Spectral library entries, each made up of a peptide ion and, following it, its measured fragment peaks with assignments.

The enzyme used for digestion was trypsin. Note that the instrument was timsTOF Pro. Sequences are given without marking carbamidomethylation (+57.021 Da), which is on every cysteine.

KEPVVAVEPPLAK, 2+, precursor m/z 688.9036
341.215 120
351.101 152
359.208 251
369.027 280
393.139 144
438.238 120
449.266 225
497.265 141
513.191 245
515.315 128
525.335 362 y(5)
560.335 579 y(11)^2
560.601 162
561.346 185
576.573 141
589.650 140
607.803 131
624.823 159
625.362 372
631.760 156
636.364 162 y(6)-18
644.307 140
649.289 174
658.250 147
668.257 121
678.373 134
681.864 182
753.442 268 y(7)
824.478 999 y(8)
875.534 130
909.443 131
923.539 299 y(9)
923.573 150
1006.381 139
1022.609 191 y(10)
1103.617 162
1119.657 215
1119.673 140 y(11)
1120.665 331
1138.546 128
Confidence: 99%